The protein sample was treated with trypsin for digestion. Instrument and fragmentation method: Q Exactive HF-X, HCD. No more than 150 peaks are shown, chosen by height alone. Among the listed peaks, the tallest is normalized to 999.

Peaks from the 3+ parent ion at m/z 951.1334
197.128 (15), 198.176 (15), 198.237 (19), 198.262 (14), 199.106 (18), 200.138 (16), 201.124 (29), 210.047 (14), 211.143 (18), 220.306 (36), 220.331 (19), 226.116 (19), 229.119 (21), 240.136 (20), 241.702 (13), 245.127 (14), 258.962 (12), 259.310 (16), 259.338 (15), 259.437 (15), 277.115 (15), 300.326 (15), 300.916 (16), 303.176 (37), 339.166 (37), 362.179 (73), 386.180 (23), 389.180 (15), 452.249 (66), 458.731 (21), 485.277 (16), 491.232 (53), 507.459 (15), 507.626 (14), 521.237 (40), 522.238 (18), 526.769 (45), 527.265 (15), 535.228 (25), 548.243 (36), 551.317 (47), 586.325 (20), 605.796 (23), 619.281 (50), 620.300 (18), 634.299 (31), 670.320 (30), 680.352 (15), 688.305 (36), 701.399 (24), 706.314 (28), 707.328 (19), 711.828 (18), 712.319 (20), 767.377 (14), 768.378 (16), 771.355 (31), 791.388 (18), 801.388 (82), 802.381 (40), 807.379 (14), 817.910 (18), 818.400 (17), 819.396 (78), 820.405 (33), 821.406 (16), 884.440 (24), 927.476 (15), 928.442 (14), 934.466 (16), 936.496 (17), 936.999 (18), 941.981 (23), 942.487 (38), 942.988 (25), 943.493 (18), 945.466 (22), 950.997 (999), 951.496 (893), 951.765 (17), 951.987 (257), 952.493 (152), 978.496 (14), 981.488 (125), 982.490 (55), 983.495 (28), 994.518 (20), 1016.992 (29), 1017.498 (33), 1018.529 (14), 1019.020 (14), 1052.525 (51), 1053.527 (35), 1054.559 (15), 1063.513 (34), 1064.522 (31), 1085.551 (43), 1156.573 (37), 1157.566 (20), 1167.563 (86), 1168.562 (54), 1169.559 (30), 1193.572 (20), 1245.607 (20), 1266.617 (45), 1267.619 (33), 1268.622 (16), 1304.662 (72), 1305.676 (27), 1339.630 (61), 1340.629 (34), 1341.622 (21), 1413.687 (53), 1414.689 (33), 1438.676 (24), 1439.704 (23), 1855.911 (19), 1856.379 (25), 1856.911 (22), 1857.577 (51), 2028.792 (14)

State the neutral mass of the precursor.
2850.378 Da. Working: subtract the proton mass 1.00728 from the m/z, then multiply by 3.

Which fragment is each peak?
a2+ 197.128 | internal-SL 201.124 | internal-LP 211.143 | internal-EV 229.119 | internal-PF 245.127 | internal-FE 277.115 | y2+ 303.176 | b3+ 362.179 | y6++ 386.180 | b9++ 458.731 | internal-PFFE 521.237 | internal-PFFE M+1 522.238 | y9++ 526.769 | y4+ 535.228 | b5+ 548.243 | b11++ 605.796 | b6+ 619.281 | y5+ 634.299 | b12++ 670.320 | b7-H2O+ 688.305 | b7+ 706.314 | internal-PFFEVF 767.377 | y6+ 771.355 | b8-H2O+ 801.388 | b8-NH3+ 802.381 | b8+ 819.396 | b8+ M+1 820.405 | b8+ M+2 821.406 | y7+ 884.440 | parent-NH3+++ 945.466 | y8+ 981.488 | y8+ M+1 982.490 | y8+ M+2 983.495 | y17++ 1016.992 | y17++ M+1 1017.498 | y9+ 1052.525 | y9+ M+1 1053.527 | b10+ 1063.513 | b10+ M+1 1064.522 | y10+ 1167.563 | y10+ M+1 1168.562 | y10+ M+2 1169.559 | b11-NH3+ 1193.572 | y22++ 1245.607 | y11+ 1266.617 | y11+ M+1 1267.619 | y11+ M+2 1268.622 | b12+ 1339.630 | b12+ M+1 1340.629 | b12+ M+2 1341.622 | y12+ 1413.687 | y12+ M+1 1414.689 | b13+ 1438.676

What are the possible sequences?
1. [Gln->pyro-Glu]-QIHEGASLPFFEVFVDAPLHVCEQR | 99%

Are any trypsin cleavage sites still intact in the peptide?
None were missed.

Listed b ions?
b3, b5, b6, b7, b8, b9, b10, b11, b12 and b13.

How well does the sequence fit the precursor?
The calculated m/z is 951.1339, so the error is -0.5 ppm.

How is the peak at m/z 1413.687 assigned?
What appears at m/z 1413.687 is y12+, namely the last 12 residues (FVDAPLHVCEQR), charge 1+.